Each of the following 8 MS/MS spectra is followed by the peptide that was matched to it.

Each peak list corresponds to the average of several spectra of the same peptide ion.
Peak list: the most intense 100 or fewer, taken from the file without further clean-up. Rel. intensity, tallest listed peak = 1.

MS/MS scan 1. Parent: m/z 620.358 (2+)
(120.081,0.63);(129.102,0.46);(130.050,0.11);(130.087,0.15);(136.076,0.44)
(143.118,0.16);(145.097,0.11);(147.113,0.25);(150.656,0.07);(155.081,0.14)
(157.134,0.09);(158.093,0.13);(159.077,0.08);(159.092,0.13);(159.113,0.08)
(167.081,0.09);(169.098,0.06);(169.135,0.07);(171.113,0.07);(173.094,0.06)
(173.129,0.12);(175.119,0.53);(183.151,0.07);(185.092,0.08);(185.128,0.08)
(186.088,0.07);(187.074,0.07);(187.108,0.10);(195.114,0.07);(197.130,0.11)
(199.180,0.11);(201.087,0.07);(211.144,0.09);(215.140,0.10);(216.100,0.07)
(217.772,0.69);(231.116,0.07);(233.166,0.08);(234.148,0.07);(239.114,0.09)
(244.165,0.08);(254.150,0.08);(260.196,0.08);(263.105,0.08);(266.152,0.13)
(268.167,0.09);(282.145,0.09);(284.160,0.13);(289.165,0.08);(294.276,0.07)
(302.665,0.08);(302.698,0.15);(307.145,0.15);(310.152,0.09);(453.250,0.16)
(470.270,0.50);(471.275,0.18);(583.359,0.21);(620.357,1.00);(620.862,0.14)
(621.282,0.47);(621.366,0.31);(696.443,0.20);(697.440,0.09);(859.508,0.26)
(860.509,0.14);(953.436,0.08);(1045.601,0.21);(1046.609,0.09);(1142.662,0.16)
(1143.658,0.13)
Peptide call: PPSVYLLPPTR (prob. 99%)
Theoretical neutral mass: 1238.7023 Da | Share of listed intensity explained: 43%
What each peak is: 620.357 -> prec++, 175.119 -> y1, 470.270 -> y4, 136.076 -> Imm-Y, 859.508 -> y7, 583.359 -> y5, 1045.601 -> y9, 696.443 -> y6, 471.275 -> y4 M+1, 1142.662 -> y10, 453.250 -> y4-NH3, 620.862 -> prec++ M+1, 860.509 -> y7 M+1, 1143.658 -> y10 M+1, 158.093 -> y1-NH3, 284.160 -> int. PSV, 266.152 -> int. PSV-H2O, 697.440 -> y6 M+1, 282.145 -> b3, 1046.609 -> y9 M+1, 254.150 -> a3, 195.114 -> b2

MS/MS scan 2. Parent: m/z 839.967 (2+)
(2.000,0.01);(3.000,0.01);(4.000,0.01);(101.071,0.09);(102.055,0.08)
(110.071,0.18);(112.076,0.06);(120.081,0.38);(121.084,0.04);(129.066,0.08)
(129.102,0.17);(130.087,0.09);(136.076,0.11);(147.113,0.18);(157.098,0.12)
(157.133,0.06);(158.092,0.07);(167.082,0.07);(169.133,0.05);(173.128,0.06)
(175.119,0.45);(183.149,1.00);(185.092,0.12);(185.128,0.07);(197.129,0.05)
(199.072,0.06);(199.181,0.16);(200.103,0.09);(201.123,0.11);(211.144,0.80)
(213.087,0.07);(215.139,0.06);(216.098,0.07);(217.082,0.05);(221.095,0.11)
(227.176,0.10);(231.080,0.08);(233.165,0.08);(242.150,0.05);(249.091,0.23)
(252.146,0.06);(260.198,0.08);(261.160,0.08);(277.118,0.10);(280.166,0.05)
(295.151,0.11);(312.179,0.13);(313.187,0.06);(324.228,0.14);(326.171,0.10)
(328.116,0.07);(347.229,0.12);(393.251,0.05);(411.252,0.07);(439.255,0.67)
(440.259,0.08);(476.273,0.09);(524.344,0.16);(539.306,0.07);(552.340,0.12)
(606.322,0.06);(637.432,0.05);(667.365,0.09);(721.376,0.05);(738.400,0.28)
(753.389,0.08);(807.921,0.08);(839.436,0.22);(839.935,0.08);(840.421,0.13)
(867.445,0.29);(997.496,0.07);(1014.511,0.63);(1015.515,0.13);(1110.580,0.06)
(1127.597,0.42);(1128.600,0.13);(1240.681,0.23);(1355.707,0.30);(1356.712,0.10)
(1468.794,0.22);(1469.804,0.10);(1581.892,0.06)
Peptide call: PLLDLLFEAQQVHR (prob. 99%)
Theoretical neutral mass: 1677.9202 Da | Share of listed intensity explained: 69% | Protein: Biotin synthase (bioB, P12996)
What each peak is: 183.149 -> a2, 211.144 -> b2, 439.255 -> b4, 1014.511 -> y8, 175.119 -> y1, 1127.597 -> y9, 120.081 -> Imm-F, 1355.707 -> y11, 867.445 -> y7, 738.400 -> y6, 1240.681 -> y10, 1468.794 -> y12, 110.071 -> Imm-H, 524.344 -> a5, 199.181 -> int. LL-CO, 324.228 -> b3, 1015.515 -> y8 M+1, 1128.600 -> y9 M+1, 312.179 -> y2, 552.340 -> b5, 295.151 -> y2-NH3, 227.176 -> int. LL, 1356.712 -> y11 M+1, 277.118 -> int. FE, 1469.804 -> y12 M+1, 200.103 -> int. AQ, 667.365 -> y5, 101.071 -> Imm-Q, 233.165 -> int. LF-CO, 261.160 -> int. LF, 102.055 -> Imm-E, 440.259 -> b4 M+1, 539.306 -> y4, 158.092 -> y1-NH3, 313.187 -> y2 M+1, 1110.580 -> y9-NH3, 721.376 -> y6-NH3, 121.084 -> Imm-F M+1

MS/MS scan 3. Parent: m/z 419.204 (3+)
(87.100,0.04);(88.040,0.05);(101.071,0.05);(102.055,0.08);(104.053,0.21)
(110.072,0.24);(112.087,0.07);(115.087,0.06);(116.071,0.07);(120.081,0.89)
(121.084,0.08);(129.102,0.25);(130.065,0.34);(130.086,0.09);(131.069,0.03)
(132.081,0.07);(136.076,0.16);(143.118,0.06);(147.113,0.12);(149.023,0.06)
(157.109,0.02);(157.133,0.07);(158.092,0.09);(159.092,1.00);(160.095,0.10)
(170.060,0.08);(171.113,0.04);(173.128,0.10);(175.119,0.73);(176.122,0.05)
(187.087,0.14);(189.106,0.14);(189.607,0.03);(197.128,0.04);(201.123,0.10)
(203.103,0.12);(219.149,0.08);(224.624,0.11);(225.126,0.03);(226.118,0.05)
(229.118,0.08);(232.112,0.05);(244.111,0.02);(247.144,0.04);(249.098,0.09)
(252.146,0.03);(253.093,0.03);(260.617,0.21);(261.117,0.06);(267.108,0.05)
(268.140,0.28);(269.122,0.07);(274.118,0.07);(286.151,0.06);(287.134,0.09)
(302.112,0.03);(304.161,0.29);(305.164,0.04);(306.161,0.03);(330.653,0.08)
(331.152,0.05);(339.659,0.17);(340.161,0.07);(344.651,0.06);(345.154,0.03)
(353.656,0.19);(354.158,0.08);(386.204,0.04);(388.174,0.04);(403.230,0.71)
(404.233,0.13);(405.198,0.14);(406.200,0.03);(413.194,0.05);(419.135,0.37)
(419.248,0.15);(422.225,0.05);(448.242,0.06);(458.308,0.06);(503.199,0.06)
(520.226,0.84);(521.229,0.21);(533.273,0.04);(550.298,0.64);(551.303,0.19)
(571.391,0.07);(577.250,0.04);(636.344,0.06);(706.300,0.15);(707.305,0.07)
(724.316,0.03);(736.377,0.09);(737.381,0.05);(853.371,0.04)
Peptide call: Q[Gln->pyro-Glu]RHDWFVER (prob. 99%)
Theoretical neutral mass: 1254.5894 Da | Share of listed intensity explained: 68% | Protein: Succinylornithine transaminase (astC, P77581)
What each peak is: 159.092 -> Imm-W, 120.081 -> Imm-F, 520.226 -> b4, 175.119 -> y1, 403.230 -> y3, 550.298 -> y4, 304.161 -> y2, 268.140 -> b2, 110.072 -> Imm-H, 521.229 -> b4 M+1, 260.617 -> b4++, 353.656 -> b5++, 551.303 -> y4 M+1, 706.300 -> b5, 405.198 -> b3, 404.233 -> y3 M+1, 203.103 -> b3++, 160.095 -> Imm-W M+1, 201.123 -> int. VE-CO, 158.092 -> y1-NH3, 287.134 -> y2-NH3, 736.377 -> y5, 229.118 -> int. VE, 219.149 -> int. FV-CO, 102.055 -> Imm-E, 121.084 -> Imm-F M+1, 354.158 -> b5++ M+1, 707.305 -> b5 M+1, 274.118 -> int. DW-CO, 112.087 -> Imm-R-NH3, 286.151 -> y2-H2O, 503.199 -> b4-NH3, 344.651 -> b5-H2O++, 261.117 -> b4++ M+1, 176.122 -> y1 M+1, 737.381 -> y5 M+1, 88.040 -> Imm-D, 305.164 -> y2 M+1, 388.174 -> b3-NH3, 853.371 -> b6, 386.204 -> y3-NH3, 247.144 -> int. FV, 533.273 -> y4-NH3, 406.200 -> b3 M+1, 253.093 -> int. HD, 302.112 -> int. DW, 345.154 -> b5-H2O++ M+1, 157.109 -> y1-H2O

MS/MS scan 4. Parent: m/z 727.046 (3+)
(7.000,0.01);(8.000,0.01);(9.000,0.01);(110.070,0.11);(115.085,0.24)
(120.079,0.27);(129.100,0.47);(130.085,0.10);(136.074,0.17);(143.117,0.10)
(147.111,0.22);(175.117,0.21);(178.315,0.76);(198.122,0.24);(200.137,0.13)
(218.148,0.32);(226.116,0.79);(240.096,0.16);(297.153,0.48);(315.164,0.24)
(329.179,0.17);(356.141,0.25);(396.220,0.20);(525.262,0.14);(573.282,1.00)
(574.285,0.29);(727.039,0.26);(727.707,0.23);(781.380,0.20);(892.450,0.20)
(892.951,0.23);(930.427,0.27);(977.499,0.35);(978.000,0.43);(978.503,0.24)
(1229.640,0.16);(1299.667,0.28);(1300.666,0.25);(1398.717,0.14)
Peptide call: PQAVEQQVAGLKEEVPEEAK (prob. 99%)
Theoretical neutral mass: 2178.1168 Da | Share of listed intensity explained: 73% | Protein: Ribonuclease R (rnr, P21499)
What each peak is: 573.282 -> y5, 226.116 -> b2, 297.153 -> b3, 129.100 -> y1-H2O, 978.000 -> y18++ M+1, 977.499 -> y18++, 218.148 -> y2, 574.285 -> y5 M+1, 1299.667 -> y12, 930.427 -> y8, 727.039 -> prec+++, 356.141 -> int. PEE, 1300.666 -> y12 M+1, 198.122 -> a2, 978.503 -> y18++ M+2, 892.951 -> y16++ M+1, 147.111 -> y1, 892.450 -> y16++, 396.220 -> b4, 781.380 -> b7, 329.179 -> y3-H2O, 525.262 -> b5, 200.137 -> y2-H2O, 130.085 -> y1-NH3

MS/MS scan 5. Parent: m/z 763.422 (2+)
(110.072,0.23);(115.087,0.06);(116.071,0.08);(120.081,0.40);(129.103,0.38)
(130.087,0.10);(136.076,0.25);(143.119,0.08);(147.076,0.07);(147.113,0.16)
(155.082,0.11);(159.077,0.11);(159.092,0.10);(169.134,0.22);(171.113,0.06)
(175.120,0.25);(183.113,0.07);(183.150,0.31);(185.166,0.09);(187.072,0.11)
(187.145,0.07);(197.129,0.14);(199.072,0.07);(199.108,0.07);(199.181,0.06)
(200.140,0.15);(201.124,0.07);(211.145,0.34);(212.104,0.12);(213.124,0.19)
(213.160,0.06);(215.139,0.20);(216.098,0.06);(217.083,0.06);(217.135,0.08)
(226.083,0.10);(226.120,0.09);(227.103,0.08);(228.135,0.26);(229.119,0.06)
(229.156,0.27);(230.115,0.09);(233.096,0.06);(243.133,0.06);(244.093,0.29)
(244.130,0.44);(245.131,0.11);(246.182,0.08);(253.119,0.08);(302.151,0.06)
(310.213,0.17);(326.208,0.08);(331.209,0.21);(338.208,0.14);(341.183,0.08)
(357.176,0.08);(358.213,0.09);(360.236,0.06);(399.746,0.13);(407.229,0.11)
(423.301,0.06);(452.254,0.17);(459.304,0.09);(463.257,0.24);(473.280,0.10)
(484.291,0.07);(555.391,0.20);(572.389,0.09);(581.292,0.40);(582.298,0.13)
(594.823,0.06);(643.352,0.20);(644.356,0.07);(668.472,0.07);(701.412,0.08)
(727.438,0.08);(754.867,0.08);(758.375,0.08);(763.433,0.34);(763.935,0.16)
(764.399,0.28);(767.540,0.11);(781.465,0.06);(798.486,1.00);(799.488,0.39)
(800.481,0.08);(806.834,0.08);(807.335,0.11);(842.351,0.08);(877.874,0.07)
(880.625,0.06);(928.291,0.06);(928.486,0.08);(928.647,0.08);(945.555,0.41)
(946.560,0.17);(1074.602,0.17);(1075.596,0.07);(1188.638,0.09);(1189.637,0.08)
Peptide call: Q[Gln->pyro-Glu]LLNEFPELKGVR (prob. 99%)
Theoretical neutral mass: 1524.8300 Da | Share of listed intensity explained: 38% | Protein: Fe/S biogenesis protein NfuA (nfuA, P63020)
What each peak is: 798.486 -> y7, 945.555 -> y8, 120.081 -> Imm-F, 581.292 -> b5, 799.488 -> y7 M+1, 763.433 -> prec++, 175.120 -> y1, 331.209 -> y3, 452.254 -> b4, 310.213 -> a3, 1074.602 -> y9, 946.560 -> y8 M+1, 763.935 -> prec++ M+1, 338.208 -> b3, 197.129 -> a2, 399.746 -> y7++, 582.298 -> b5 M+1, 473.280 -> y8++, 572.389 -> y5, 459.304 -> y4, 1188.638 -> y10, 1189.637 -> y10 M+1, 357.176 -> int. LNE, 800.481 -> y7 M+2, 1075.596 -> y9 M+1, 594.823 -> y10++, 781.465 -> y7-NH3

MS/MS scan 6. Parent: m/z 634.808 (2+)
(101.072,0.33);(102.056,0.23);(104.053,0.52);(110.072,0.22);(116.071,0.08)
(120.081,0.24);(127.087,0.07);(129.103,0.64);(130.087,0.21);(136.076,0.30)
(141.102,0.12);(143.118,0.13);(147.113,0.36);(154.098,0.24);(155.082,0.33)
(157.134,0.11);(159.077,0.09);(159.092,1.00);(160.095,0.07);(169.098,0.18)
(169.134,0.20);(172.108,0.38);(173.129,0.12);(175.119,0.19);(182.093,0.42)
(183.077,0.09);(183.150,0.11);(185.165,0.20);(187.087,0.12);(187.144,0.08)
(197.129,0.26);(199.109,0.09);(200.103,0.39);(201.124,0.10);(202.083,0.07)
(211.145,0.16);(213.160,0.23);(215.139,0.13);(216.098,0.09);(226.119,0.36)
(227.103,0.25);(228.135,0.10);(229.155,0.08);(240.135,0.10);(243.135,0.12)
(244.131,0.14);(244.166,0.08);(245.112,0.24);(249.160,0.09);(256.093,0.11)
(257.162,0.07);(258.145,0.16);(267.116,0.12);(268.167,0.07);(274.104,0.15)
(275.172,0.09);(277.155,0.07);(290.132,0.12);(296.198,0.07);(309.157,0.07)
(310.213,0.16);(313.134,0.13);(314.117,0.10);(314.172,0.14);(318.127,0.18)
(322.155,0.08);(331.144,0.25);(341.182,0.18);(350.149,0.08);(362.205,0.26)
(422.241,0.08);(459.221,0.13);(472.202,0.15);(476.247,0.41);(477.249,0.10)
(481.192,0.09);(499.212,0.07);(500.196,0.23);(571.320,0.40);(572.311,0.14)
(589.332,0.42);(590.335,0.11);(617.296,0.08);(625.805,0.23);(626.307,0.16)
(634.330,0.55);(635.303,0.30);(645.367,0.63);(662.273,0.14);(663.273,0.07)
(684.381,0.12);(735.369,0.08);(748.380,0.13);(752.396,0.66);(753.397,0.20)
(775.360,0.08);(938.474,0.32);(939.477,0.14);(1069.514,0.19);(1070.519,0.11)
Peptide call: QAMWYINSQK (prob. 99%)
Theoretical neutral mass: 1267.6019 Da | Share of listed intensity explained: 57% | Protein: DNA helicase II (uvrD, P03018)
What each peak is: 159.092 -> Imm-W, 752.396 -> y6, 129.103 -> y1-H2O, 104.053 -> Imm-M, 182.093 -> b2-H2O, 589.332 -> y5, 476.247 -> y4, 571.320 -> y5-H2O, 200.103 -> b2, 172.108 -> a2, 147.113 -> y1, 101.072 -> a1, 938.474 -> y7, 136.076 -> Imm-Y, 362.205 -> y3, 331.144 -> b3, 500.196 -> b4-NH3, 625.805 -> prec-H2O++, 130.087 -> y1-NH3, 753.397 -> y6 M+1, 1069.514 -> y8, 318.127 -> int. MW, 258.145 -> y2-NH3, 626.307 -> prec-H2O++ M+1, 939.477 -> y7 M+1, 662.273 -> b5-H2O, 572.311 -> y5-NH3, 313.134 -> b3-H2O, 459.221 -> y4-NH3, 290.132 -> int. MW-CO, 1070.519 -> y8 M+1, 590.335 -> y5 M+1, 314.117 -> b3-NH3, 228.135 -> int. IN, 477.249 -> y4 M+1, 183.077 -> b2-NH3, 216.098 -> int. SQ, 481.192 -> int. MWY, 249.160 -> int. YI-CO, 275.172 -> y2, 322.155 -> int. WY-CO, 775.360 -> b6-H2O, 735.369 -> y6-NH3, 350.149 -> int. WY, 499.212 -> b4-H2O, 277.155 -> int. YI, 257.162 -> y2-H2O, 160.095 -> Imm-W M+1, 663.273 -> b5-H2O M+1, 202.083 -> int. NS

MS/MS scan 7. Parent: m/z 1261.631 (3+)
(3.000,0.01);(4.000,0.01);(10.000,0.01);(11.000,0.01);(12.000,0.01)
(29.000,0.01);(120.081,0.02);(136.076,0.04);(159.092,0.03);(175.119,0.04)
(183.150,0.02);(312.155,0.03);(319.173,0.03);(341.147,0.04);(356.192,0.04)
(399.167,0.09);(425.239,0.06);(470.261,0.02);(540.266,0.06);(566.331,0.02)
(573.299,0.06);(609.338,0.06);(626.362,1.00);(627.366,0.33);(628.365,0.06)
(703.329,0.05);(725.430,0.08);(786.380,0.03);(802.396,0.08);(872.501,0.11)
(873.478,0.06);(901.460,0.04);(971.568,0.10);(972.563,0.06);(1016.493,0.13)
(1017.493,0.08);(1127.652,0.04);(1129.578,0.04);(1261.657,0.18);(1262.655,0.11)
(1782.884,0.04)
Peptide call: PLVDDYVVDIPQDTWIEQPWDMGVVFVPPISGR (prob. 90%)
Theoretical neutral mass: 3781.8702 Da | Share of listed intensity explained: 83% | Protein: Xanthine-guanine phosphoribosyltransferase (gpt, P0A9M5)
What each peak is: 626.362 -> y6, 627.366 -> y6 M+1, 1016.493 -> b9, 872.501 -> y8, 971.568 -> y9, 399.167 -> int. PWD, 802.396 -> b7, 725.430 -> y7, 1017.493 -> b9 M+1, 873.478 -> a8, 609.338 -> y6-NH3, 425.239 -> b4, 628.365 -> y6 M+2, 540.266 -> b5, 972.563 -> y9 M+1, 703.329 -> b6, 1129.578 -> b10, 341.147 -> int. PQD, 175.119 -> y1, 1127.652 -> y11, 136.076 -> Imm-Y, 901.460 -> b8, 159.092 -> Imm-W, 319.173 -> y3, 120.081 -> Imm-F, 183.150 -> a2

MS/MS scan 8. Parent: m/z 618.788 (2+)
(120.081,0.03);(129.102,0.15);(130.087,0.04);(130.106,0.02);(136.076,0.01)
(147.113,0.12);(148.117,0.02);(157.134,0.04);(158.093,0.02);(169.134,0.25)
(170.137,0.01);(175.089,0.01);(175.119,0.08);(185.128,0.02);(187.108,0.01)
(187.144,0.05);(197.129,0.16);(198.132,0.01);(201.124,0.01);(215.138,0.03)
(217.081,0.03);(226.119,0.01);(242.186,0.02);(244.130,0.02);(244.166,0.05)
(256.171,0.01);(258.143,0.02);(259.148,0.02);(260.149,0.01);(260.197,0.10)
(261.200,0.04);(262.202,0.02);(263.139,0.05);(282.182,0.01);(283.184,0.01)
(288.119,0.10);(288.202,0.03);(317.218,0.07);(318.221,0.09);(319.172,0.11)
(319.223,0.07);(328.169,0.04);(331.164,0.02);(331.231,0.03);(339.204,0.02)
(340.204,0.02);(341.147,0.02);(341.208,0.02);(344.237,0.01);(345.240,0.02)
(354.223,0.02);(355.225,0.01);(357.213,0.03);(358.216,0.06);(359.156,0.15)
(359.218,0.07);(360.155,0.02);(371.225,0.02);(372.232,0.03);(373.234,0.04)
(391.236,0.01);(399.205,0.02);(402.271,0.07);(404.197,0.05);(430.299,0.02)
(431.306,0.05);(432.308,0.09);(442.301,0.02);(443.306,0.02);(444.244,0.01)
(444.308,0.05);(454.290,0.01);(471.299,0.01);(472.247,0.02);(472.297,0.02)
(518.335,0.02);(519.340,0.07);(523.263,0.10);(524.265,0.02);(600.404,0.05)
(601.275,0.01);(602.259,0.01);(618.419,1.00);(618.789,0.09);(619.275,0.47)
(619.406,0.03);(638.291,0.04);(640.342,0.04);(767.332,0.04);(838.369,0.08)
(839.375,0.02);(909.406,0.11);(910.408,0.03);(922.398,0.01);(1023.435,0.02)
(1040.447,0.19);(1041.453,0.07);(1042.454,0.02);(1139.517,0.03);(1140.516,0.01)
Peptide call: PVMAAEDYANR (prob. 99%)
Theoretical neutral mass: 1235.5605 Da | Share of listed intensity explained: 25%
What each peak is: 169.134 -> a2, 1040.447 -> y9, 197.129 -> b2, 909.406 -> y8, 523.263 -> y4, 618.789 -> prec++, 838.369 -> y7, 175.119 -> y1, 1041.453 -> y9 M+1, 328.169 -> b3, 767.332 -> y6, 638.291 -> y5, 1139.517 -> y10, 910.408 -> y8 M+1, 839.375 -> y7 M+1, 399.205 -> b4, 1042.454 -> y9 M+2, 524.265 -> y4 M+1, 158.093 -> y1-NH3, 170.137 -> a2 M+1, 1140.516 -> y10 M+1, 198.132 -> b2 M+1, 136.076 -> Imm-Y

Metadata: Source organism: Escherichia coli. Fragmented by HCD.